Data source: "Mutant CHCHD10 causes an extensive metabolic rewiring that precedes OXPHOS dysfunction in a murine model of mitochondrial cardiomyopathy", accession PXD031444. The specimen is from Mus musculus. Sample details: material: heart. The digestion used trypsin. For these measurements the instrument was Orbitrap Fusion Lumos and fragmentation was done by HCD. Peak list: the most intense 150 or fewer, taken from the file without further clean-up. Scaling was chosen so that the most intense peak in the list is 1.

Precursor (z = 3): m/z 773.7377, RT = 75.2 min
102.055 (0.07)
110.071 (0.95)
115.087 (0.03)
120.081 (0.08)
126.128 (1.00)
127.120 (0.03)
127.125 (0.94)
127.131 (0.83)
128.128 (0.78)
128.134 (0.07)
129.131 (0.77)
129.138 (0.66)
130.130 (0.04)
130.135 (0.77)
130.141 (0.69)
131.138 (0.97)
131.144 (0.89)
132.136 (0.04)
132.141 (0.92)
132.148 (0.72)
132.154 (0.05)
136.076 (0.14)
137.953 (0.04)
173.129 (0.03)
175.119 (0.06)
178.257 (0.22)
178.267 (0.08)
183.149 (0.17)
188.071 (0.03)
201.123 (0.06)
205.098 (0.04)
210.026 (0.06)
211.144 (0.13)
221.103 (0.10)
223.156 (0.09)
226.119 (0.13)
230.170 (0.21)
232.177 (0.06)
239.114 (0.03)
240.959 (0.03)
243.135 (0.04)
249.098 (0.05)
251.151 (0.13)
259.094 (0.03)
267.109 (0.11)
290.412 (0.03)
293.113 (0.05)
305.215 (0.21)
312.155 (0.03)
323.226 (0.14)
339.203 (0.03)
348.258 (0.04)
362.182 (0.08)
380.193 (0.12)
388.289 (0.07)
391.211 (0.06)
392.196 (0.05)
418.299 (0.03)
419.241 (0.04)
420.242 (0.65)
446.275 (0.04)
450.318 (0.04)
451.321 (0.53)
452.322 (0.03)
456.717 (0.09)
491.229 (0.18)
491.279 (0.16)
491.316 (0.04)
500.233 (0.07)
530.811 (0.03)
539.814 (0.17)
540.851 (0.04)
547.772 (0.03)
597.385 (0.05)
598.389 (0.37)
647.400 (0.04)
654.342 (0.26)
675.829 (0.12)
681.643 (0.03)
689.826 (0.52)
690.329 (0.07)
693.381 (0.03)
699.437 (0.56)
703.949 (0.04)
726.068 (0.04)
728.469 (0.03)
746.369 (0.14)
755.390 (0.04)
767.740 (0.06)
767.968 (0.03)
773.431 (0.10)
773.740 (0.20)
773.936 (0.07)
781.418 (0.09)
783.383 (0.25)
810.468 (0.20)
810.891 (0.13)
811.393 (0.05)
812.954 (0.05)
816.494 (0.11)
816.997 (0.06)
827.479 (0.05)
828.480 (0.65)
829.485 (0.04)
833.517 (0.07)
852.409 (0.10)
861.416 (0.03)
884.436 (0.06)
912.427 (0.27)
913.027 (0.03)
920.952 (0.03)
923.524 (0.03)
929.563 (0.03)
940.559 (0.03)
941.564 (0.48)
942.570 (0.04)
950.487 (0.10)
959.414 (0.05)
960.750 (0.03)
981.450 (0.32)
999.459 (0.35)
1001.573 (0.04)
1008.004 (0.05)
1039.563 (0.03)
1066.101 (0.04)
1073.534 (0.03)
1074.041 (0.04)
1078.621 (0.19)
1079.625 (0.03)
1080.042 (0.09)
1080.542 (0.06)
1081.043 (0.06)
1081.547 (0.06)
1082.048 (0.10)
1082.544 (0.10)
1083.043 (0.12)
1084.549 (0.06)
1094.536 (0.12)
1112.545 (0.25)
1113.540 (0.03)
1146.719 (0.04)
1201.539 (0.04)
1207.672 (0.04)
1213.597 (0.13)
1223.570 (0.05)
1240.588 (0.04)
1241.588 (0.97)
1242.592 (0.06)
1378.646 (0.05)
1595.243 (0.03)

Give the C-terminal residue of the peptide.
It is lysine (K).

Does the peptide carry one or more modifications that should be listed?
Yes. The peptide carries the following: a TMTpro tag on the N-terminus, deamidation on N1 and a TMTpro tag on K14.

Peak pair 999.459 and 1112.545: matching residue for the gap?
The difference is 113.086, which corresponds to leucine or isoleucine (L/I), residue mass 113.084.

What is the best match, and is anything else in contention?
(+304.21)-N(+0.98)AYEESLEHLETFK(+304.21) [99%]

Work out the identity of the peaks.
451.321 y1, 598.389 y2, 699.437 y3, 828.480 y4, 941.564 y5, 1078.621 y6, 539.814 y6 2+, 1207.672 y7, 950.487 y13 2+, 420.242 b1, 491.279 b2, 654.342 b3, 783.383 b4, 912.427 b5, 999.459 b6, 1112.545 b7, 1241.588 b8, 1378.646 b9, 689.826 b9 2+, 746.369 b10 2+, 810.891 b11 2+, 861.416 b12 2+, 810.468 y4-H2O, 530.811 y6-H2O 2+, 981.450 b6-H2O, 1094.536 b7-H2O, 1223.570 b8-H2O, 852.409 b12-H2O 2+, 755.390 a4, 884.436 a5, 1084.549 a7, 1213.597 a8, 767.740 p-H2O 3+, 773.740 p 3+, 173.129 int(SL-CO), 201.123 int(SL), 223.156 int(HL-CO), 239.114 int(EH-CO), 243.135 int(LE), 249.098 int(EH-H2O), 251.151 int(HL), 259.094 int(EE), 267.109 int(EH), 293.113 int(YE), 362.182 int(LEH-H2O), 380.193 int(LEH), 102.055 E immonium, 110.071 H immonium, 120.081 F immonium, 136.076 Y immonium, 305.215 whole tag, 126.128 reporter ion, 127.120 reporter ion, 127.125 reporter ion, 127.131 reporter ion, 128.128 reporter ion, 128.134 reporter ion, 129.131 reporter ion, 129.138 reporter ion, 130.130 reporter ion, 130.135 reporter ion, 130.141 reporter ion, 131.138 reporter ion, 131.144 reporter ion, 132.136 reporter ion, 132.141 reporter ion, 132.148 reporter ion, 132.154 reporter ion, 452.322 y1 M+1, 690.329 b9 2+ M+1, 811.393 b11 2+ M+1, 829.485 y4 M+1, 942.570 y5 M+1, 1079.625 y6 M+1, 1113.540 b7 M+1, 1242.592 b8 M+1

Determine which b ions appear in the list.
b1, b2, b3, b4, b5, b6, b7, b8, b9, b10, b11 and b12.

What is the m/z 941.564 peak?
The ion y5 gives the peak at m/z 941.564; it corresponds to the last 5 residues (LETFK), charge 1+.

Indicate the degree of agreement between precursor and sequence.
Theoretical m/z = 773.7382, thus error = -0.6 ppm.

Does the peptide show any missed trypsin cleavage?
None.